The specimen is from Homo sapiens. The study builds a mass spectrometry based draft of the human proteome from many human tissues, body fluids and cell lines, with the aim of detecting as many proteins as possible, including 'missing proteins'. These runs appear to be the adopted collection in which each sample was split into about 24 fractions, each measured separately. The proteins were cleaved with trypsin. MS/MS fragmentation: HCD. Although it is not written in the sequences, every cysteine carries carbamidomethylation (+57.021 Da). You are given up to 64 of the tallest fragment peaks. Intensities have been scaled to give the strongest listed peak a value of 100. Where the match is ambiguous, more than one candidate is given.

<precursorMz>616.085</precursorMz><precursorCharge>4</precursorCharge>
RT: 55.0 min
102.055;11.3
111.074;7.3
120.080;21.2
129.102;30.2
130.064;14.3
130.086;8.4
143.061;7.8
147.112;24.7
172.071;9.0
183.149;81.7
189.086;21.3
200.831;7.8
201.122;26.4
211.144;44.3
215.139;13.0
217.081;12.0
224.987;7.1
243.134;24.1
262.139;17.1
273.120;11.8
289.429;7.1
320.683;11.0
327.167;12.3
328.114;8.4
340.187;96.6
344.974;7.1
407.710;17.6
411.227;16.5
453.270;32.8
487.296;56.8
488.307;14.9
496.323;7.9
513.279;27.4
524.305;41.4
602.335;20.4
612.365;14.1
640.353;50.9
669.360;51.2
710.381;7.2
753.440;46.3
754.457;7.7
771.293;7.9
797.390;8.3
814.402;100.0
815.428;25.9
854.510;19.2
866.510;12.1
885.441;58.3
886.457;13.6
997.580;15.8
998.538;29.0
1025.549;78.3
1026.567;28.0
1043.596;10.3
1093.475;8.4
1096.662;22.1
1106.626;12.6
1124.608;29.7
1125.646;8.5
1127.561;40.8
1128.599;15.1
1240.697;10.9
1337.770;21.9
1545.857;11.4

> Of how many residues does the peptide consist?
It has 22 residues.

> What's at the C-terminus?
Lysine, K.

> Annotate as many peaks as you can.
147.112,y1 +K
487.296,y4 +PSR
602.335,y5 +D
814.402,y7 +PD
407.710,y7++
885.441,y8 +A
998.538,y9 +I
1127.561,y10 +E
669.360,y12++ +PI
640.353,b5
320.683,b5++
753.440,b6 +L
1025.549,b9 +TNG
513.279,b9++
1124.608,b10 +V
129.102,y1-H2O
130.086,y1-NH3
797.390,y7-NH3
710.381,y13-NH3++
1106.626,b10-H2O
612.365,a5
172.071,internal NG
183.149,internal PI-CO
201.122,internal IS
211.144,internal PI
215.139,internal LT
243.134,internal IE
273.120,internal TNG
328.114,internal PDD
340.187,internal PIE
453.270,internal PIEI
524.305,internal PIEIA
102.055,E immonium

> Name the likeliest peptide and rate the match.
PRISWLTNGVPIEIAPDDPSRK
P(correct): 0.99

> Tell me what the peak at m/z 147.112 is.
m/z 147.112 is labelled y1, which refers to the last residue (K), charge 1+.

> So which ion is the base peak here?
m/z 814.402 is y7: the last 7 residues (PDDPSRK), charge 1+.

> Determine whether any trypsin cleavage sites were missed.
Uncut after R2 and R21; total 2.